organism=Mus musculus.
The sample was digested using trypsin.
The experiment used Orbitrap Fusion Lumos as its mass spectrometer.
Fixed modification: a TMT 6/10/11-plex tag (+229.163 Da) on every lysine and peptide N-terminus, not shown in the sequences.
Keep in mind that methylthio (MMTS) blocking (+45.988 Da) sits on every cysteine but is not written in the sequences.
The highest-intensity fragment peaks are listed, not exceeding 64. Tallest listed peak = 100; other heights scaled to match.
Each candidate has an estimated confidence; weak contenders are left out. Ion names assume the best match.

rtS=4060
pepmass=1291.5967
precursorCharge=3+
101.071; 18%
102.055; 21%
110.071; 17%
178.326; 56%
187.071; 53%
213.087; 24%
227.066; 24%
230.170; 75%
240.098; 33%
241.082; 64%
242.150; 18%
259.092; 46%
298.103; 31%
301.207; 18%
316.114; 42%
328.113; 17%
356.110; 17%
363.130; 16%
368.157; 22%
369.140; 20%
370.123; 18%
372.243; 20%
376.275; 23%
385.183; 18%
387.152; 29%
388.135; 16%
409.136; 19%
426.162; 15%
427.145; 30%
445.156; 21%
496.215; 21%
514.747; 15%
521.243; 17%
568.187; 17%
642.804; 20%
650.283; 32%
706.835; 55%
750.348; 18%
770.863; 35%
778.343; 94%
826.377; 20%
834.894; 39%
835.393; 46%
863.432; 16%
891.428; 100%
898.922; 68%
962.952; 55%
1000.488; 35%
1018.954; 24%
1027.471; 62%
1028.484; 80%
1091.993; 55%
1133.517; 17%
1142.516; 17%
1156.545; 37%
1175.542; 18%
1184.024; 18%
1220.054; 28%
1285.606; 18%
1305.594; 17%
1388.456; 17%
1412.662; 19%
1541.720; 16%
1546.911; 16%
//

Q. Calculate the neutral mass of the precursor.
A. With 1.00728 as the proton mass, (m/z − 1.00728) × 3 = 3871.768 Da.

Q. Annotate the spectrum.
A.
m/z 301.207: b1
m/z 372.243: b2
m/z 521.243: b3
m/z 650.283: b4
m/z 778.343: b5
m/z 891.428: b6
m/z 1028.484: b7
m/z 514.747: b7(2+)
m/z 1156.545: b8
m/z 642.804: b9(2+)
m/z 1412.662: b10
m/z 706.835: b10(2+)
m/z 770.863: b11(2+)
m/z 834.894: b12(2+)
m/z 898.922: b13(2+)
m/z 962.952: b14(2+)
m/z 1027.471: b15(2+)
m/z 1091.993: b16(2+)
m/z 1142.516: b17(2+)
m/z 259.092: y2-H2O
m/z 316.114: y3-H2O
m/z 445.156: y4-H2O
m/z 826.377: b12-NH3(2+)
m/z 1018.954: b15-NH3(2+)
m/z 1133.517: b17-H2O(2+)
m/z 1220.054: b19-NH3(2+)
m/z 1305.594: b21-H2O(2+)
m/z 750.348: a5
m/z 863.432: a6
m/z 1000.488: a7
m/z 187.071: internal GE
m/z 242.150: internal QL
m/z 369.140: internal QEE-H2O
m/z 370.123: internal EEE-H2O
m/z 385.183: internal QQQ
m/z 387.152: internal QEE
m/z 388.135: internal EEE
m/z 101.071: immonium Q
m/z 102.055: immonium E
m/z 110.071: immonium H
m/z 230.170: cleaved tag
m/z 835.393: b12(2+) isotope

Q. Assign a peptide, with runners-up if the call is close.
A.
- AACEQLHQQQQQQQEETTAATLLLQGEEEGEE	0.99